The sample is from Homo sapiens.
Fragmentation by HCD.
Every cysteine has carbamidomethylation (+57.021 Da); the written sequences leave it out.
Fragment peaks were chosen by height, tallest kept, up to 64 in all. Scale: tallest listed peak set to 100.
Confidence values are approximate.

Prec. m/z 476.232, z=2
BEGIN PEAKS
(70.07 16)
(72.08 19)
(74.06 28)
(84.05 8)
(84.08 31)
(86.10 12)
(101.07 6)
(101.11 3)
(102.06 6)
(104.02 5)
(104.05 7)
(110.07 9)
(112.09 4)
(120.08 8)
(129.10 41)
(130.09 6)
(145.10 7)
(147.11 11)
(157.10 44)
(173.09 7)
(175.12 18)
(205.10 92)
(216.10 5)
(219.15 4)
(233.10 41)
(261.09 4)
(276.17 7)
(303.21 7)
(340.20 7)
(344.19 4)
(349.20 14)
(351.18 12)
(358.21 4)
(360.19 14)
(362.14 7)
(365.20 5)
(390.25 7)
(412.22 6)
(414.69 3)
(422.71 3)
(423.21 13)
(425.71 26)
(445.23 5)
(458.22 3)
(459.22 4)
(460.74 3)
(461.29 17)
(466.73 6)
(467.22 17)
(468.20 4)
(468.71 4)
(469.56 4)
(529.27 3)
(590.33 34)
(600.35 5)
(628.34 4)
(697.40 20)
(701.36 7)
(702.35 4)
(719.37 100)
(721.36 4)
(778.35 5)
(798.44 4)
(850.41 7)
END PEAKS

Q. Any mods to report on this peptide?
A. No, none.

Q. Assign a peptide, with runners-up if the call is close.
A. TMEEASKR, almost certain

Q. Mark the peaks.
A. a1 = 74.06, Imm-E-H2O = 84.05, Imm-K-NH3 = 84.08, Imm-K = 101.11, Imm-E = 102.06, Imm-M = 104.05, Imm-R-NH3 = 112.09, y1 = 175.12, a2 = 205.10, b2 = 233.10, internal ME = 261.09, y2 = 303.21, y6-H2O^2 = 351.18, y6^2 = 360.19, b3 = 362.14, y3 = 390.25, y7^2 = 425.71, y4 = 461.29, parent-H2O^2 = 467.22, y5 = 590.33, y6-H2O = 701.36, y6-NH3 = 702.35, y6 = 719.37, y7 = 850.41

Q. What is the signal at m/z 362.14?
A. The peak at m/z 362.14 is assigned to b3, which represents the first 3 residues (TME), charge 1+.

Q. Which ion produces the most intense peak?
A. The peak at m/z 719.37 comes from y6, that is, the last 6 residues (EEASKR), charge 1+.

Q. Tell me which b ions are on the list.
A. b2 and b3.

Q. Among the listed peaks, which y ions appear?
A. y1, y2, y3, y4, y5, y6 and y7.